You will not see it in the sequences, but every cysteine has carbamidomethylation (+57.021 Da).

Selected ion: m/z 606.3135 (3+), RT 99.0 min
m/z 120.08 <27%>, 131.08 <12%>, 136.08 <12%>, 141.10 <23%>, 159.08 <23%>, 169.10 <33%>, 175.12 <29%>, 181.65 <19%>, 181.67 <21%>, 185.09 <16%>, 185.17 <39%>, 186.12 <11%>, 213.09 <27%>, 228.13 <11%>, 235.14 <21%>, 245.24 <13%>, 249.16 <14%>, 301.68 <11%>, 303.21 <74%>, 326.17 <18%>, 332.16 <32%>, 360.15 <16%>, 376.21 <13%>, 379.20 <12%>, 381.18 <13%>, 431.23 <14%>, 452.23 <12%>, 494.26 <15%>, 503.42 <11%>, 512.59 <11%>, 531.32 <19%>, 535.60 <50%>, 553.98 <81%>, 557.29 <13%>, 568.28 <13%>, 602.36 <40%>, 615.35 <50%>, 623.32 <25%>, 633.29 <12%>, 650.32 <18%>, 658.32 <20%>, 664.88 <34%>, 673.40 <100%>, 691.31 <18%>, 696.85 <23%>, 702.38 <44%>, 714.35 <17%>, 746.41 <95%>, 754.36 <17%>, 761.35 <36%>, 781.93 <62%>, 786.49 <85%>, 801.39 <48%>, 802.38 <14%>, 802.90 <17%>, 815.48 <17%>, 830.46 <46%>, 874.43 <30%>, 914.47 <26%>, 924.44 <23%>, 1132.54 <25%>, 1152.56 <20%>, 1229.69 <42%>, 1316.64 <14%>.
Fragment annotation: 175.12 y1, 714.35 y6, 801.39 y7, 914.47 y8, 1132.54 y9, 623.32 y10²⁺, 696.85 y11²⁺, 754.36 y12²⁺, 802.90 y13²⁺, 535.60 y13³⁺, 185.17 a2, 120.08 imm F
ID: LVPDFLW(diox)ISTEHTAR - very likely
Chemical formula: C83H125N21O25 | Bonds covered: 9 of 14 | Protein match: Probable short-chain type dehydrogenase/reductase (Rv2509, I6Y9I3) | Species: Mycobacterium tuberculosis | Precursor neutral mass: 1815.919 Da | Residues whose order the peaks leave open: L1-V2, T10-A14

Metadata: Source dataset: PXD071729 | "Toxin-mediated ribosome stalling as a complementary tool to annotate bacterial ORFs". The sample is from Mycobacterium tuberculosis H37Rv. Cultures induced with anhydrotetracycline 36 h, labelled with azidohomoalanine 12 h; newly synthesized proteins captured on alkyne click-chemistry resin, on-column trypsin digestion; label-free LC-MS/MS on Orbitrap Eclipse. The peptides result from digestion with trypsin. The instrument in this experiment was Orbitrap Eclipse.